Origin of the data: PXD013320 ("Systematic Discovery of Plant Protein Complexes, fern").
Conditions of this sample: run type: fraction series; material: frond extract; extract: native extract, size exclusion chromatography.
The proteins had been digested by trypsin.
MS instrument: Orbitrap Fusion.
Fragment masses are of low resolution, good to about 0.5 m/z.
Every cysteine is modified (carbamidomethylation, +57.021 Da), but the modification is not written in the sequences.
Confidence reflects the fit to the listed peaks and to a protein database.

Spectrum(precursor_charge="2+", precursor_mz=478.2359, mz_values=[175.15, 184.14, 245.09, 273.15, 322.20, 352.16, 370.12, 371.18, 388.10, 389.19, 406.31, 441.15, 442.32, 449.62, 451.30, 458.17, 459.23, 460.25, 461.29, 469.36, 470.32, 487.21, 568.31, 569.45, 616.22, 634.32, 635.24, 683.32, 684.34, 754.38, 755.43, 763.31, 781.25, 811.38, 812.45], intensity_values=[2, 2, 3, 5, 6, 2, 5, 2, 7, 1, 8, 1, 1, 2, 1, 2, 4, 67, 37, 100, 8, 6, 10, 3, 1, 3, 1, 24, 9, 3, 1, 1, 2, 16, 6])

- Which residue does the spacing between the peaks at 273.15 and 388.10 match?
  Delta = 114.95; match: aspartate (D) (residue mass 115.03).

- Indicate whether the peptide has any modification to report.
  Nope.

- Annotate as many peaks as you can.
  y1+	175.15
y2+	322.20
y4+	568.31
y5+	683.32
y6+	754.38
y7+	811.38
y7++	406.31
b4+	273.15
b5+	388.10
b6+	487.21
b7+	634.32
b8+	781.25
b5-H2O+	370.12
b7-H2O+	616.22
b8-H2O+	763.31
a4+	245.09
a6+	459.23
precursor-H2O++	469.36
b5-H2O+ isotope	371.18
b5+ isotope	389.19
y4+ isotope	569.45
b7+ isotope	635.24
y5+ isotope	684.34
y6+ isotope	755.43
y7+ isotope	812.45

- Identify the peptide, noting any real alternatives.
  GSGADVFFR
Match probability: 0.99

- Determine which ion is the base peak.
  mz=469.36; ion=precursor-H2O++; description=the whole peptide after loss of water